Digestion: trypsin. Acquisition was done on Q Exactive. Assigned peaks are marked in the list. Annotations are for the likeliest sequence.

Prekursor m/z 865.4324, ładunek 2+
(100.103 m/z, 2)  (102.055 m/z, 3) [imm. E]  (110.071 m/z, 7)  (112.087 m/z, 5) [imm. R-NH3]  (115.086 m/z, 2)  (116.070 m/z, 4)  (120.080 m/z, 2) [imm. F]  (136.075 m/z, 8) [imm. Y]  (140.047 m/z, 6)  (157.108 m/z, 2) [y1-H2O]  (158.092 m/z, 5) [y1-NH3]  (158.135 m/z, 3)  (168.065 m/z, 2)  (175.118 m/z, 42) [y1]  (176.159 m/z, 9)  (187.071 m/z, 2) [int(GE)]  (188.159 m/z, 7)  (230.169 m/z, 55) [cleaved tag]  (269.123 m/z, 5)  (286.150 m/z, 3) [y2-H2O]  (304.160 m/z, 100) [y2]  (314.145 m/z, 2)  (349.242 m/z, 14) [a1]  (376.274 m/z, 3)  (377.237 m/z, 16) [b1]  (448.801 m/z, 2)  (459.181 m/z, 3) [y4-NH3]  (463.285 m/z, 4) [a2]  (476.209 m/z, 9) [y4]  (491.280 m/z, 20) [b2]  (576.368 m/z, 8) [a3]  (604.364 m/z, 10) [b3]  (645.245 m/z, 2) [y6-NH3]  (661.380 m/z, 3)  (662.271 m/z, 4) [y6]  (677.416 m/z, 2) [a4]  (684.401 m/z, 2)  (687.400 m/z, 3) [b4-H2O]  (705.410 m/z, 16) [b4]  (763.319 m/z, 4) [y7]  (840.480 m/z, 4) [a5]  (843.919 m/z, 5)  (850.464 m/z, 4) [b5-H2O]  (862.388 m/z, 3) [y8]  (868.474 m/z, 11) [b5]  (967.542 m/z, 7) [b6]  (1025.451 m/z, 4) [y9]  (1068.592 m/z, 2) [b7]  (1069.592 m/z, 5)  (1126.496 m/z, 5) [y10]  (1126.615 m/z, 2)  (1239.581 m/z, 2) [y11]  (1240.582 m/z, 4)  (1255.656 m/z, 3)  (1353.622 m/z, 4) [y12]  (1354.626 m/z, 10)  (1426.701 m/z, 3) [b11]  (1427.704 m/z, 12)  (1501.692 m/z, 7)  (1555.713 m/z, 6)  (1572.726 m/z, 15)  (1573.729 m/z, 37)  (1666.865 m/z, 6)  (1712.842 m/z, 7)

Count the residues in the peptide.
Residue count: 13.

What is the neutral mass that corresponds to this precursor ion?
With 1.00728 as the proton mass, (m/z − 1.00728) × 2 = 1728.850 Da.

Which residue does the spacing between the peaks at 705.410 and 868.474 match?
Between the peaks lies a gap of 163.064, matching tyrosine (Y), for which the residue mass is 163.063.

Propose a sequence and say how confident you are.
(+229.16)-FNLTYVTGEGDER
Assignment confidence: very strong
Alternatives: n/a

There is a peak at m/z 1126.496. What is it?
It is y10 at m/z 1126.496: the last 10 residues (TYVTGEGDER), charge 1+.